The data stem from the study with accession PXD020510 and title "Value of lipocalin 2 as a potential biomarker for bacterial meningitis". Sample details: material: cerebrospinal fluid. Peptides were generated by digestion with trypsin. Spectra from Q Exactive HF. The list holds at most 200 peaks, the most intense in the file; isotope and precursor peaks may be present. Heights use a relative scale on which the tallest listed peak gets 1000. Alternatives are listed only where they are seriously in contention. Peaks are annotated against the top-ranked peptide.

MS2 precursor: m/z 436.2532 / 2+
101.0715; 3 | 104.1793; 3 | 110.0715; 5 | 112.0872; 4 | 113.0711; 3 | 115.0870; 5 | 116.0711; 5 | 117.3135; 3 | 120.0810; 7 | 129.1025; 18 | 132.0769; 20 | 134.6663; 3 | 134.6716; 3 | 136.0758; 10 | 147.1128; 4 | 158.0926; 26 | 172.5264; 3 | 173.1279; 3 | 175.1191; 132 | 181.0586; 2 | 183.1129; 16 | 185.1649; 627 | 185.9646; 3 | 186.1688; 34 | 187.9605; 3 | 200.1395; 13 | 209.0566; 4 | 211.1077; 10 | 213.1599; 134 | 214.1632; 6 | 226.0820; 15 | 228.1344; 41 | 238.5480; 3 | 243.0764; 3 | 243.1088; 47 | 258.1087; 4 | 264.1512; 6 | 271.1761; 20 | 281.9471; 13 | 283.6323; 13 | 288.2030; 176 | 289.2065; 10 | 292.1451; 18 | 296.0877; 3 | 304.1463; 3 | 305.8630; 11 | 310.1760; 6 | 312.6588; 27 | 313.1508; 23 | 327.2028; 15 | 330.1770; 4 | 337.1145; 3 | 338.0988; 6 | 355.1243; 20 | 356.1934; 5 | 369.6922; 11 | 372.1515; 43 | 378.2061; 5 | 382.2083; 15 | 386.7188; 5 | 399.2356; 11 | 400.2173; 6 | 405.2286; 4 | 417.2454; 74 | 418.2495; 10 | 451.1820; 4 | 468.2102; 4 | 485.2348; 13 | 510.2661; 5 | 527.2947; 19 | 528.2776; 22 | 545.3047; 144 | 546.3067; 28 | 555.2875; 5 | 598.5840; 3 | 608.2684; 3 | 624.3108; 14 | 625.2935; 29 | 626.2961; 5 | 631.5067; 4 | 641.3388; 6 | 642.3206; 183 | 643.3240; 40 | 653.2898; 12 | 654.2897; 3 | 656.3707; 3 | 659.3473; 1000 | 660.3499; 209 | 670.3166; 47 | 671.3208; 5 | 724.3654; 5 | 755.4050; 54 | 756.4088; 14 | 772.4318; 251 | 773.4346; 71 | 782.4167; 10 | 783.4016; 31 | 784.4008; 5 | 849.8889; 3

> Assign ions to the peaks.
175.1191 (y1+ +R), 288.2030 (y2+ +L), 417.2454 (y3+ +E), 545.3047 (y4+ +Q), 659.3473 (y5+ +N), 330.1770 (y5++), 772.4318 (y6+ +L), 386.7188 (y6++), 213.1599 (b2+ +VL), 327.2028 (b3+ +N), 158.0926 (y1-NH3+), 271.1761 (y2-NH3+), 399.2356 (y3-H2O+), 400.2173 (y3-NH3+), 527.2947 (y4-H2O+), 528.2776 (y4-NH3+), 264.1512 (y4-H2O++), 641.3388 (y5-H2O+), 642.3206 (y5-NH3+), 755.4050 (y6-NH3+), 378.2061 (y6-NH3++), 310.1760 (b3-NH3+), 185.1649 (a2+), 200.1395 (internal-LN-CO), 228.1344 (internal-LN), 243.1088 (internal-NQ), 258.1087 (internal-QE), 356.1934 (internal-LNQ), 372.1515 (internal-NQE), 485.2348 (internal-LNQE), 101.0715 (imm Q), 112.0872 (imm R-NH3), 186.1688 (a2+ isotope), 214.1632 (b2+ isotope), 289.2065 (y2+ isotope), 418.2495 (y3+ isotope), 546.3067 (y4+ isotope), 643.3240 (y5-NH3+ isotope), 660.3499 (y5+ isotope), 756.4088 (y6-NH3+ isotope), 773.4346 (y6+ isotope)

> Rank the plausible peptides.
VLNQELR, 99%

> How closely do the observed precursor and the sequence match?
With a calculated m/z of 436.2534, the error comes to -0.5 ppm.

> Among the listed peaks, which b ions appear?
b2 and b3.

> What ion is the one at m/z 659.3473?
The peak at m/z 659.3473 is assigned to y5+, which represents the last 5 residues (NQELR), charge 1+.